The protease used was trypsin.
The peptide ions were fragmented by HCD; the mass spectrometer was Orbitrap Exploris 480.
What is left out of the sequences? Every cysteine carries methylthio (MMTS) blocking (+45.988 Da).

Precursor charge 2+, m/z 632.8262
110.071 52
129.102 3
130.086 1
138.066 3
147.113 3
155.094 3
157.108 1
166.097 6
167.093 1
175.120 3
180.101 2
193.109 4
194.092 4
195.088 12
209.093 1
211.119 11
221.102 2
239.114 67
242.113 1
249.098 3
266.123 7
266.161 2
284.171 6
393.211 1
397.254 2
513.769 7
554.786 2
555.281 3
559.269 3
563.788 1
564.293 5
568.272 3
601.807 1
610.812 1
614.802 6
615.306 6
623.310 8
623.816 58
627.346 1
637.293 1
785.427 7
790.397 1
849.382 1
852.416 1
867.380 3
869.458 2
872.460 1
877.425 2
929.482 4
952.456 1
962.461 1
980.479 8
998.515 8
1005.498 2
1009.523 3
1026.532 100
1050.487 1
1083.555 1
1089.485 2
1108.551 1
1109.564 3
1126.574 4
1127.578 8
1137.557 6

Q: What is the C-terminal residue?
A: R, that is, arginine.

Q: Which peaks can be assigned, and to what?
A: [(110.071, "H immonium"), (157.108, "y(1)-H2O+"), (175.120, "y(1)+"), (211.119, "a(2)+"), (221.102, "b(2)-H2O+"), (239.114, "b(2)+"), (242.113, "internal PGS"), (513.769, "y(10)++"), (564.293, "y(11)++"), (623.816, "precursor-H2O++"), (785.427, "y(7)+"), (872.460, "y(8)+"), (929.482, "y(9)+"), (1026.532, "y(10)+"), (1109.564, "y(11)-H2O+"), (1127.578, "y(11)+")]

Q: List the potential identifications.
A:
#1 HTPGSPTNLANR (95%)

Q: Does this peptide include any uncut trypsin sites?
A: The peptide contains none.

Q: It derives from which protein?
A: Heparan sulfate proteoglycan 2 (Hspg2, F1LTJ5), residues 3726 to 3737.

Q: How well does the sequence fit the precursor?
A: Theoretical m/z = 632.8233, thus error = +4.6 ppm.

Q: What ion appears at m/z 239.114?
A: m/z 239.114 represents b(2)+, namely the first 2 residues (HT), charge 1+.